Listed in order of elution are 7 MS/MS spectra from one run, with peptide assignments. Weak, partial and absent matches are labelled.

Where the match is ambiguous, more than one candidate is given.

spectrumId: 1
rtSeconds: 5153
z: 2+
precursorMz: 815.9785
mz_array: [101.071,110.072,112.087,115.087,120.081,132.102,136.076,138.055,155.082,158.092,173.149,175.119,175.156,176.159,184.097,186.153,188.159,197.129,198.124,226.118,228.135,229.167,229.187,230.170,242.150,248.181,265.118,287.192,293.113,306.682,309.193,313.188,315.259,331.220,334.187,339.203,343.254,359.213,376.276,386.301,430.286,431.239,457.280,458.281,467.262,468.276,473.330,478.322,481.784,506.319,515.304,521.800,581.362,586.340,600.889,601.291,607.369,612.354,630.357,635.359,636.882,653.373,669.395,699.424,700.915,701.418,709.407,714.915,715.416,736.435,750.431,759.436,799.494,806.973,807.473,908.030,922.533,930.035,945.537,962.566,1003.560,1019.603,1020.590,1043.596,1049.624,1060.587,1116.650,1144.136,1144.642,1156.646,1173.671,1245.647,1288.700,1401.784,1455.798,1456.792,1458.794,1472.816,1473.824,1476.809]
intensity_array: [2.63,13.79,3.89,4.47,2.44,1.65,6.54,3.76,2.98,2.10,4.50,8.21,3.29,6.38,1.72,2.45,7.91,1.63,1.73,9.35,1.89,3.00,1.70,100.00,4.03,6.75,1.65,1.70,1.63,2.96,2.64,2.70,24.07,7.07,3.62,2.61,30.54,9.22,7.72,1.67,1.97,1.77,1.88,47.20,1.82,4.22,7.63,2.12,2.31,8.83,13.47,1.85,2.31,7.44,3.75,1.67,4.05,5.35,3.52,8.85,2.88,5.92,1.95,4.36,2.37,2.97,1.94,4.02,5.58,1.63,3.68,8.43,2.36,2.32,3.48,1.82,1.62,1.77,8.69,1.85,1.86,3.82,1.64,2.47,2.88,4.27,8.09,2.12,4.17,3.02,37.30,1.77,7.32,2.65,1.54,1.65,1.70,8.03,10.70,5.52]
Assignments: {"132.102": "y1 +L", "669.395": "y6", "1019.603": "y9 +PPR", "1116.650": "y10 +P", "1173.671": "y11 +G", "1288.700": "y12 +D", "343.254": "b1 +[TMT6plex]-I", "458.281": "b2 +D", "515.304": "b3 +G", "612.354": "b4 +P", "709.407": "b5 +P", "962.566": "b7 +PR", "481.784": "b7^2", "714.915": "b11^2", "750.431": "b12^2 +A", "313.188": "y3-H2O", "1156.646": "y11-NH3", "945.537": "b7-NH3", "521.800": "b8-NH3^2", "315.259": "a1", "430.286": "a2", "806.973": "precursor-H2O^2", "807.473": "precursor-NH3^2", "339.203": "int. PQL", "467.262": "int. PQLQ", "101.071": "immonium Q", "112.087": "immonium R-NH3", "230.170": "tag ion", "715.416": "b11^2 13C"}
Likeliest peptide: [TMT6plex]-IDGPPPRPQLQAL
Est. probability: 99%
Chemical formula: C71[13C]4H124N19[15N]O20
Stretches of unproven order: P6-R7, P8-Q11

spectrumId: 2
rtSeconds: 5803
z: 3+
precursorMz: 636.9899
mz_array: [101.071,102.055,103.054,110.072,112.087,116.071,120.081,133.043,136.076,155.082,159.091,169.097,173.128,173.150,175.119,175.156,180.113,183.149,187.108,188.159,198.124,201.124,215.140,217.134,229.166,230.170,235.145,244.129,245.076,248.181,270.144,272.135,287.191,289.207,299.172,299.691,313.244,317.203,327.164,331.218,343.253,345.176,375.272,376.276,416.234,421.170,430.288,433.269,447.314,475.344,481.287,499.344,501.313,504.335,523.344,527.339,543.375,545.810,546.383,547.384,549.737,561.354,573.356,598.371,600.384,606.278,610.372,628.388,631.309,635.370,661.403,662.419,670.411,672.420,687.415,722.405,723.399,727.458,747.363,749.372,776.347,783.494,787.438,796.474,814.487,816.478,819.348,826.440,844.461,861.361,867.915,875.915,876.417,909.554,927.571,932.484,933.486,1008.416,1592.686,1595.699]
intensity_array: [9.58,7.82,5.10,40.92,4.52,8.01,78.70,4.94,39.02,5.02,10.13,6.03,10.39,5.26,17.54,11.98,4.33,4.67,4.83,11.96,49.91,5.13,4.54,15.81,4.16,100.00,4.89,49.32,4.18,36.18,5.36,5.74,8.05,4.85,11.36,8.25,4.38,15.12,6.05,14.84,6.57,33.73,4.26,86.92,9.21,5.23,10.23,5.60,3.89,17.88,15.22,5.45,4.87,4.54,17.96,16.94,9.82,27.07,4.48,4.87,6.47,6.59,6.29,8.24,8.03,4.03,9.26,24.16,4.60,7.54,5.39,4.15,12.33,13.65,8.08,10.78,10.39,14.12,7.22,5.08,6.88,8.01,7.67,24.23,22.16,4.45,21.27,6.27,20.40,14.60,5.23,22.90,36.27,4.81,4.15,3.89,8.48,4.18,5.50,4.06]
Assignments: {"376.276": "y1 +K[TMT6plex]", "523.344": "y2 +F", "670.411": "y3 +F", "783.494": "y4 +L", "545.810": "y7^2 +E[Cation:Na]GV", "747.363": "y10^2 +C[Carbamidomethyl]QD", "287.191": "b1 +[TMT6plex]-G", "416.234": "b2 +E", "819.348": "b5 +C[Carbamidomethyl]QD", "433.269": "y5-NH3^2", "631.309": "precursor-NH3^3", "101.071": "immonium Q", "102.055": "immonium E", "120.081": "immonium F", "133.043": "immonium C(cam)", "230.170": "tag ion"}
Likeliest peptide: [TMT6plex]-GEC[Carbamidomethyl]QDEGVLFFK[TMT6plex] with a sodium ion in place of a proton (+21.982 Da) (unlocalised)
Est. probability: 90%

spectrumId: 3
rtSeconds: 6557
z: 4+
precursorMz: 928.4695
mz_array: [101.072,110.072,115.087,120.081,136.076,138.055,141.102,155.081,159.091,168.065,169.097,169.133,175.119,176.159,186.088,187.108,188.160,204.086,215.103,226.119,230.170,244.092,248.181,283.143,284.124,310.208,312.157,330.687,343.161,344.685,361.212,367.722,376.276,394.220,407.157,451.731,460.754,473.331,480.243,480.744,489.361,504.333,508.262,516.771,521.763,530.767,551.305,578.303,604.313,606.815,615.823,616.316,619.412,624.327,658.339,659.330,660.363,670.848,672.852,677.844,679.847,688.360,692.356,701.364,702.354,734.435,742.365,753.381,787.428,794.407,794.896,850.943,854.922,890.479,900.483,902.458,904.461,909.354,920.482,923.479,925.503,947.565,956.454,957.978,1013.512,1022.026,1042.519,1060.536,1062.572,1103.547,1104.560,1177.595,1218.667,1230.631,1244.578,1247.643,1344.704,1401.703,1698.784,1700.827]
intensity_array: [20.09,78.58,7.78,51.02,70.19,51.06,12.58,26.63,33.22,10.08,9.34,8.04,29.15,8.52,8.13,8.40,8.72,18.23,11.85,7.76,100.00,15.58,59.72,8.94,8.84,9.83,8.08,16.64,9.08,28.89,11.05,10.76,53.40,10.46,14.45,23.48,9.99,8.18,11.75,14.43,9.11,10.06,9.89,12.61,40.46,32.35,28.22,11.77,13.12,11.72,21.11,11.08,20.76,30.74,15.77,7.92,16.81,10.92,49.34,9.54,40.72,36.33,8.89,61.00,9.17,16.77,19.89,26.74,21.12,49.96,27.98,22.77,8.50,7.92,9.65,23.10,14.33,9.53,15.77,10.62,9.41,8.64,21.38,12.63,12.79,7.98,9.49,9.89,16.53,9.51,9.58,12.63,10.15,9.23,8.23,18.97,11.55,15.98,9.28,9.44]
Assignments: {"175.119": "y1 +R", "619.412": "y3 +SK[TMT6plex]", "310.208": "y3^2", "734.435": "y4 +D", "367.722": "y4^2", "460.754": "y6^2 +AD", "1247.643": "y9 +PTE", "624.327": "y9^2", "1344.704": "y10 +P", "672.852": "y10^2", "1401.703": "y11 +G", "701.364": "y11^2", "794.407": "y12^2 +W", "850.943": "y13^2 +L", "900.483": "y14^2 +V", "957.978": "y15^2 +D", "1022.026": "y16^2 +Q", "1103.547": "y17^2 +Y", "551.305": "b3 +[TMT6plex]-FSS", "688.360": "b4 +H", "344.685": "b4^2", "787.428": "b5 +V", "394.220": "b5^2", "902.458": "b6 +N[Deamidated]", "451.731": "b6^2", "480.243": "b7^2 +G", "1060.536": "b8 +T", "530.767": "b8^2", "1230.631": "b10 +LG", "615.823": "b10^2", "679.847": "b11^2 +Q", "753.381": "b12^2 +F", "956.454": "b15^2 +YQD", "516.771": "y7-NH3^2", "692.356": "y11-H2O^2", "1013.512": "y16-NH3^2", "1042.519": "b8-H2O", "521.763": "b8-H2O^2", "578.303": "b9-H2O^2", "606.815": "b10-H2O^2", "670.848": "b11-H2O^2", "660.363": "a4", "155.081": "int. GP", "186.088": "int. GQ", "187.108": "int. VN[Deamidated]-CO", "215.103": "int. VN[Deamidated]", "244.092": "int. QD", "343.161": "int. QDV", "407.157": "int. YQD", "101.072": "immonium Q", "110.072": "immonium H", "120.081": "immonium F", "136.076": "immonium Y", "159.091": "immonium W", "230.170": "tag ion"}
Likeliest peptide: [TMT6plex]-FSSHVN[Deamidated]GTLGQFYQDVLWGPPTEADDSK[TMT6plex]R
Est. probability: 99%
Chemical formula: C161[13C]8H250N40[15N]2O52
Stretches of unproven order: F1-S3, L9-G10, P21-E23, A24-D25, S27-K28

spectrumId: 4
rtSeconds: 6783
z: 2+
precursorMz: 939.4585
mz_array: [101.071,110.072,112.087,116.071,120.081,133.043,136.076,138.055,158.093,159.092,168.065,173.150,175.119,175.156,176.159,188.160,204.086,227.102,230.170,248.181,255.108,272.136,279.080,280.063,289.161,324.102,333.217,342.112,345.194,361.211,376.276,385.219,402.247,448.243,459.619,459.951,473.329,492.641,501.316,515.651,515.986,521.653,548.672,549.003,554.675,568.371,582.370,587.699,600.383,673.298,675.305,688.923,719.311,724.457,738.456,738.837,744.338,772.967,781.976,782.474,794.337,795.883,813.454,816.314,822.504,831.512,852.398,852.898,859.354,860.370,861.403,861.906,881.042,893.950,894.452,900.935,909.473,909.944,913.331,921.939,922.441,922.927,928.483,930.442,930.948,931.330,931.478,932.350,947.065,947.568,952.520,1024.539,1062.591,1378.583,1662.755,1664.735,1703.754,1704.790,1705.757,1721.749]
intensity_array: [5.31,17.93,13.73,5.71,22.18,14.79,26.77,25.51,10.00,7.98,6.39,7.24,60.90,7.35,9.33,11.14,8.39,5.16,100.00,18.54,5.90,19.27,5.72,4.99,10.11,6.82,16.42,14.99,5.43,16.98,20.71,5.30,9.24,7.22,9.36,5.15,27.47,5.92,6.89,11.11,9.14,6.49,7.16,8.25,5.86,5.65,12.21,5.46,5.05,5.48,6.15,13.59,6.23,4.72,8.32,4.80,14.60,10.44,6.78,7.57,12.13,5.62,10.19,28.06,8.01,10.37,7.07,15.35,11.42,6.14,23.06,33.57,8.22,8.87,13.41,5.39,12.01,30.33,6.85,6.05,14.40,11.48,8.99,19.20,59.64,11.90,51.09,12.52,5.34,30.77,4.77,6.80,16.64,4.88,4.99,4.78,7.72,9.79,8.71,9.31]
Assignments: {"175.119": "y1 +R", "289.161": "y2 +N", "402.247": "y3 +L", "501.316": "y4 +V", "600.383": "y5 +V", "947.568": "y8 +FLS", "1062.591": "y9 +D", "361.211": "b1 +[TMT6plex]-M", "448.243": "b2 +S", "816.314": "b5 +C[Carbamidomethyl]AD[Cation:Na]", "158.093": "y1-NH3", "272.136": "y2-NH3", "385.219": "y3-NH3", "913.331": "b6-H2O", "333.217": "a1", "930.442": "precursor-H2O^2", "930.948": "precursor-NH3^2", "112.087": "immonium R-NH3", "120.081": "immonium F", "133.043": "immonium C(cam)", "230.170": "tag ion"}
Likeliest peptide: [TMT6plex]-MSC[Carbamidomethyl]ADDFLSVVLNR with a sodium ion in place of a proton (+21.982 Da); the site is not settled
Est. probability: 90%

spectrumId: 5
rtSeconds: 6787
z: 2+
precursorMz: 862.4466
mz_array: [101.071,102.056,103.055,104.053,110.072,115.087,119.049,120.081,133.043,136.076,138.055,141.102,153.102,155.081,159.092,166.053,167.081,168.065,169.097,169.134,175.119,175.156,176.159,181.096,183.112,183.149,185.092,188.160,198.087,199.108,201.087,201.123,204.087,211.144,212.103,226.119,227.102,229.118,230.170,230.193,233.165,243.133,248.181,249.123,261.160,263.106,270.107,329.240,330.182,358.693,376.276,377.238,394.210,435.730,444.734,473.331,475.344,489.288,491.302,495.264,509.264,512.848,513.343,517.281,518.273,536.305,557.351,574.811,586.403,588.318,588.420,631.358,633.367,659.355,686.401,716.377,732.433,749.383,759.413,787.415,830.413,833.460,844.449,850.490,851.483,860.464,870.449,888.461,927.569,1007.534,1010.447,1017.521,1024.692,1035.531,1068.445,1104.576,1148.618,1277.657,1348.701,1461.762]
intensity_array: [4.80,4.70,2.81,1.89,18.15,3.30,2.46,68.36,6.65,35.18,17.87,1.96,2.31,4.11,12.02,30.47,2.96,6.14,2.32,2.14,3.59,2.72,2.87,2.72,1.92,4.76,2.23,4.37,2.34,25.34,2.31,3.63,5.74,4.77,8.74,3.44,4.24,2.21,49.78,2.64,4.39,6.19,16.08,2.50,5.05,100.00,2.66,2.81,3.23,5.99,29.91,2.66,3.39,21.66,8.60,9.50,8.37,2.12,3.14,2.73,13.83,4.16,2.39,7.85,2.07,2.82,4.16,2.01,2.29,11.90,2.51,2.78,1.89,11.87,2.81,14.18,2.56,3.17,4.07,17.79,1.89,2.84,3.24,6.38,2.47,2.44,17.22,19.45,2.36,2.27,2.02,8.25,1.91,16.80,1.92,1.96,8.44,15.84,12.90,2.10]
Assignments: {"166.053": "y1 +M[Oxidation]", "263.106": "y2 +P", "517.281": "b3 +[TMT6plex]-GTE", "588.318": "b4 +A", "659.355": "b5 +A", "716.377": "b6 +G", "787.415": "b7 +A", "888.461": "b8 +T", "1035.531": "b9 +F", "1148.618": "b10 +L", "1277.657": "b11 +E", "1348.701": "b12 +A", "199.108": "y2-CH4SO", "870.449": "b8-H2O", "1017.521": "b9-H2O", "489.288": "a3", "631.358": "a5", "860.464": "a8", "1007.534": "a9", "183.149": "int. IP-CO", "201.087": "int. EA", "211.144": "int. IP", "233.165": "int. FL-CO", "243.133": "int. LE", "249.123": "int. TF", "261.160": "int. FL", "102.056": "immonium E", "104.053": "immonium M", "120.081": "immonium F", "230.170": "tag ion"}
Likeliest peptide: [TMT6plex]-GTEAAGATFLEAIPM[Oxidation]
Est. probability: 75%
Alternatives: [TMT6plex]-GTEAAGATFLEAIP[Oxidation]M, probability 25%
The site of the modification is ambiguous.

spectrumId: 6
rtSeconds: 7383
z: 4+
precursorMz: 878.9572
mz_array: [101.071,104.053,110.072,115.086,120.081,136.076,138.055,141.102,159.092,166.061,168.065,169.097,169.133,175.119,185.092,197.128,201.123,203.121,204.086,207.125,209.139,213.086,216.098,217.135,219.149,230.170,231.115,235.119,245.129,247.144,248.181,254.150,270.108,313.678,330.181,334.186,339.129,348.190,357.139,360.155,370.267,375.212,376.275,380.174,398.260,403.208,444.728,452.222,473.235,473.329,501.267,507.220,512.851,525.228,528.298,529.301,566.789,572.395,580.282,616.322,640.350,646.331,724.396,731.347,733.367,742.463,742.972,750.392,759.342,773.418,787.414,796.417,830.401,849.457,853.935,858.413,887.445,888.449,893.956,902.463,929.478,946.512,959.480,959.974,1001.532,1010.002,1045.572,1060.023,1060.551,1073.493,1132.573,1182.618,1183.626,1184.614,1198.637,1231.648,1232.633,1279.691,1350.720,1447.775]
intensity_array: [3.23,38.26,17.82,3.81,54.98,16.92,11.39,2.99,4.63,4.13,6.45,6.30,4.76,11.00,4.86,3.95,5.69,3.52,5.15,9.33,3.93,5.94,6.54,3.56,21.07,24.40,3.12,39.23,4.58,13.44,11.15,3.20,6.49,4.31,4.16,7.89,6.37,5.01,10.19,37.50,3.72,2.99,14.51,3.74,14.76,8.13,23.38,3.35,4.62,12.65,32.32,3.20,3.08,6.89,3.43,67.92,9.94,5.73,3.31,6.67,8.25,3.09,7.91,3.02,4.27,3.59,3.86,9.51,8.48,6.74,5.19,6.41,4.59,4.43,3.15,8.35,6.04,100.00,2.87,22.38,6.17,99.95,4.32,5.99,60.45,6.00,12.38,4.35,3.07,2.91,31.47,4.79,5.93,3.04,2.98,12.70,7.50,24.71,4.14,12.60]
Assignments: {"175.119": "y1 +R", "452.222": "y3 +NY", "580.282": "y4 +Q", "750.392": "y6 +GI", "849.457": "y7 +V", "946.512": "y8 +P", "1045.572": "y9 +V", "1182.618": "y10 +H", "1279.691": "y11 +P", "640.350": "y11^2", "1350.720": "y12 +A", "1447.775": "y13 +P", "724.396": "y13^2", "796.417": "y15^2 +GS", "853.935": "y16^2 +D", "902.463": "y17^2 +P", "959.480": "y18^2 +N", "1010.002": "y19^2 +T", "398.260": "b2 +[TMT6plex]-PA", "529.301": "b3 +M", "773.418": "b5 +PF", "888.449": "b6 +D", "1001.532": "b7 +L", "733.367": "y6-NH3", "929.478": "y8-NH3", "787.414": "y15-H2O^2", "893.956": "y17-NH3^2", "370.267": "a2", "141.102": "int. PA-CO", "169.097": "int. PA", "169.133": "int. VP-CO", "185.092": "int. SP", "197.128": "int. VP", "201.123": "int. VT", "207.125": "int. PH-CO", "213.086": "int. PD", "216.098": "int. TN", "217.135": "int. PF-CO", "219.149": "int. VF-CO", "235.119": "int. PH", "245.129": "int. PF", "247.144": "int. VF", "254.150": "int. PVG", "270.108": "int. PDG", "330.181": "int. FVT-H2O", "334.186": "int. PHV", "348.190": "int. FVT", "357.139": "int. PDGS", "360.155": "int. PFD", "403.208": "int. PAPH", "525.228": "int. PDGSPA", "101.071": "immonium Q", "104.053": "immonium M", "110.072": "immonium H", "120.081": "immonium F", "136.076": "immonium Y", "230.170": "tag ion", "959.974": "y18^2 13C", "1183.626": "y10 13C"}
Likeliest peptide: [TMT6plex]-PAMPFDLM[Oxidation]VFVTNPDGSPAPHVPVGIQNYR at M+1
Est. probability: 90%
Chemical formula: C157[13C]4H244N39[15N]O44S2
Stretches of unproven order: P1-A2, P4-F5, M8-V11, G16-S17, G25-I26, N28-Y29

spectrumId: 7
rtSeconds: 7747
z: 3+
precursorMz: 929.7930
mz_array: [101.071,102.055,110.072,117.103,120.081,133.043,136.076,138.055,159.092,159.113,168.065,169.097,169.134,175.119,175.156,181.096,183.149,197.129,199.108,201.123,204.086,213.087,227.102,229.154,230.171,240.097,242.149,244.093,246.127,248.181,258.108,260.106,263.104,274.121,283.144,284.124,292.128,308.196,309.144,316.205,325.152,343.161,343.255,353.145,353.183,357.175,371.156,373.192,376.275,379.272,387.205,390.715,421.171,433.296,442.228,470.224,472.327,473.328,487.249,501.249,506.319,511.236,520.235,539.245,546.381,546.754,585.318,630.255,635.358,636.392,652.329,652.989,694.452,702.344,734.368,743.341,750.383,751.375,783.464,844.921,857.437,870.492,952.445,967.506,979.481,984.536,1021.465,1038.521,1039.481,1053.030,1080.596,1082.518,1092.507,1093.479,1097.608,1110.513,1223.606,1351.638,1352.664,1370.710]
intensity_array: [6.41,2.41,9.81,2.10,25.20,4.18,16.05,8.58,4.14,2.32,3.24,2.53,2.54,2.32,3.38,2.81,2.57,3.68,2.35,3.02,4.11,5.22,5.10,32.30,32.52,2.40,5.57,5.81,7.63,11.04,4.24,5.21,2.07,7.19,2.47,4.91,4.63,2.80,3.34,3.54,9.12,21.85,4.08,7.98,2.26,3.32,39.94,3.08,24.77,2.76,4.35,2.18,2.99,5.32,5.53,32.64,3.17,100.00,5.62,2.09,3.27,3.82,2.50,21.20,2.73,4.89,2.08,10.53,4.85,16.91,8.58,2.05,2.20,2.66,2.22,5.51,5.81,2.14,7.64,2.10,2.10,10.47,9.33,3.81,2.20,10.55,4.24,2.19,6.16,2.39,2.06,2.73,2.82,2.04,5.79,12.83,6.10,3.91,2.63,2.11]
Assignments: {"229.154": "y2 +PL", "343.255": "b1 +[TMT6plex]-I", "506.319": "b2 +Y", "635.358": "b3 +E", "750.383": "b4 +D", "952.445": "b6 +SD", "1039.481": "b7 +S", "1110.513": "b8 +A", "1223.606": "b9 +L", "1351.638": "b10 +Q", "1021.465": "b7-H2O", "1092.507": "b8-H2O", "1082.518": "a8", "101.071": "immonium Q", "102.055": "immonium E", "120.081": "immonium F", "136.076": "immonium Y", "230.171": "tag ion"}
Likeliest peptide: [TMT6plex]-IYEDSDSALQLQDFYQEVANPL
Est. probability: 90%
Chemical formula: C122[13C]4H188N27[15N]O43
Stretches of unproven order: S5-D6, L11-N20, P21-L22

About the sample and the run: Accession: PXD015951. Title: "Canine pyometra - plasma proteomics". Sample species: Canis lupus familiaris. Sample details: material: blood plasma. Protease: trypsin. MS instrument: Q Exactive Plus.